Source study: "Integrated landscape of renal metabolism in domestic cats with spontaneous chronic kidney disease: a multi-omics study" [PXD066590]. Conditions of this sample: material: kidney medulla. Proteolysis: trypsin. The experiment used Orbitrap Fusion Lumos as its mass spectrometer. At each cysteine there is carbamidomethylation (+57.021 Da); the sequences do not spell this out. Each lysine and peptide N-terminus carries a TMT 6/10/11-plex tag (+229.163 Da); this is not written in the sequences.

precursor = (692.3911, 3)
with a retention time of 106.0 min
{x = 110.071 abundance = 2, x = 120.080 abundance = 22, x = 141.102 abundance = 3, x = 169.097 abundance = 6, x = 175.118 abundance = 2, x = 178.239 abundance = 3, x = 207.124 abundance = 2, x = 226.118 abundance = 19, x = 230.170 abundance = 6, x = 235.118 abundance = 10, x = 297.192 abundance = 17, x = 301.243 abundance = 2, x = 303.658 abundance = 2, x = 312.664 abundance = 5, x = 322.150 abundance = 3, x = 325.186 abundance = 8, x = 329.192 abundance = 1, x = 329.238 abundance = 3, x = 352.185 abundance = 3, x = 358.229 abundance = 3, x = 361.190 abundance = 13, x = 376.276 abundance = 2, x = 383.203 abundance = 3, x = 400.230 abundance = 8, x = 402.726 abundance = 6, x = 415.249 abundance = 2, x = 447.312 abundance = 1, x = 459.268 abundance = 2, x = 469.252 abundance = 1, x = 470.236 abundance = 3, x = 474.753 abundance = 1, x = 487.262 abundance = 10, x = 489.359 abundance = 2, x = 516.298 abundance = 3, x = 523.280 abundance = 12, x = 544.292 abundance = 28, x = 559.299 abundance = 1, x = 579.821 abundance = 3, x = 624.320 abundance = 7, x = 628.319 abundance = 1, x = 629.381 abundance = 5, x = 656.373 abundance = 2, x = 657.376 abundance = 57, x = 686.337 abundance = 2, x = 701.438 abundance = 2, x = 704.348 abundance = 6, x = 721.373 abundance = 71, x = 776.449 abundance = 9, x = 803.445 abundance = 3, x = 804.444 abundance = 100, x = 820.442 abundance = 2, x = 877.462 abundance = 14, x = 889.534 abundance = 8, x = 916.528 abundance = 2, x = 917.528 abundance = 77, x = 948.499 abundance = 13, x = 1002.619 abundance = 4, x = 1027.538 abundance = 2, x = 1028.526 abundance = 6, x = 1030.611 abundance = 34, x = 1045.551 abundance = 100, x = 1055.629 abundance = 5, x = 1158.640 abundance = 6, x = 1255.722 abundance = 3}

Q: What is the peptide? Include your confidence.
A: {"QGEIFLLPAGVPHSPQR": "secure"}

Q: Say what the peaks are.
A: b5 = 804.44; y10 = 1045.55; b6 = 917.53; y6 = 721.37; b4 = 657.38; b7 = 1030.61; b3 = 544.29; Imm-F = 120.08; PQ internal = 226.12; y8 = 877.46; y6++ = 361.19; y9 = 948.50; y10++ = 523.28; PH internal = 235.12; y4 = 487.26; a5 = 776.45; a6 = 889.53; PAGV internal = 325.19; y3 = 400.23; y5 = 624.32; PA internal = 169.10; intact tag = 230.17; y6-NH3 = 704.35; y11 = 1158.64; y10-NH3 = 1028.53; a4 = 629.38; y5++ = 312.66; a7 = 1002.62; y6-H2O++ = 352.19; b1 = 358.23; b10 = 1255.72; PHS internal = 322.15; a3 = 516.30; PA-CO internal = 141.10; y3-NH3 = 383.20; y11++ = 579.82; y4-NH3 = 470.24; y1 = 175.12; y10-H2O = 1027.54; y7 = 820.44; PH-CO internal = 207.12; y5-H2O++ = 303.66; Imm-H = 110.07; b2 = 415.25; PAGVPH internal = 559.30; y4-H2O = 469.25; y9++ = 474.75

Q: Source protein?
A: 3-hydroxyanthranilate 3,4-dioxygenase (HAAO, A0ABI7XLV2), residues 79 to 95.

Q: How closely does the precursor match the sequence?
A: Referenced to the computed m/z of 692.3915, the error is -0.6 ppm.

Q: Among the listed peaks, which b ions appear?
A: b1, b2, b3, b4, b5, b6, b7 and b10.